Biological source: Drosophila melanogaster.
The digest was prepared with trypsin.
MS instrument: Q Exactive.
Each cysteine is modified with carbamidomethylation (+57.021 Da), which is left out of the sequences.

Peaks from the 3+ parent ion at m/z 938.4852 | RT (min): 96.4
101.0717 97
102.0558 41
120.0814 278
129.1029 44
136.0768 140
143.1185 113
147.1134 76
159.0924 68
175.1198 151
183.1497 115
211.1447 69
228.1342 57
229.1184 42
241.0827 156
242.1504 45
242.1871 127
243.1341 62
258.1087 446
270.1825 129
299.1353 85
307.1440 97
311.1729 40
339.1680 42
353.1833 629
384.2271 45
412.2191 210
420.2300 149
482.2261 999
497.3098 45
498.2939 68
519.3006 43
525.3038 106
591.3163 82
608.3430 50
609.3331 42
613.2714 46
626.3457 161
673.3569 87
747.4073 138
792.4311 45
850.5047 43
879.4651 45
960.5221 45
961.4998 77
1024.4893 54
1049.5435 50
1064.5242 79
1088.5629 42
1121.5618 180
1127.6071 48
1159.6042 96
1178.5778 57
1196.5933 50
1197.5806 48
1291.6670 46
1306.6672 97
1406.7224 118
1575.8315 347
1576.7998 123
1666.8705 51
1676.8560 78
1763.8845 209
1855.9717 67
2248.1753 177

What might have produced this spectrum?
#1 (-17.03)-QLQEMPSNLLTPTAFAQNVVEVLCK: 90%

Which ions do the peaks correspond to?
147.1134 -> y1; 307.1440 -> y2; 420.2300 -> y3; 519.3006 -> y4; 747.4073 -> y6; 960.5221 -> y8; 1088.5629 -> y9; 1159.6042 -> y10; 1306.6672 -> y11; 1575.8315 -> y14; 1676.8560 -> y15; 353.1833 -> b3; 482.2261 -> b4; 613.2714 -> b5; 1024.4893 -> b9; 129.1029 -> y1-H2O; 228.1342 -> internal NL; 229.1184 -> internal VE; 242.1504 -> internal LQ; 258.1087 -> internal QE; 299.1353 -> internal PSN; 412.2191 -> internal PSNL; 525.3038 -> internal PSNLL; 101.0717 -> imm. Q; 102.0558 -> imm. E; 120.0814 -> imm. F

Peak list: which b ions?
b3, b4, b5 and b9.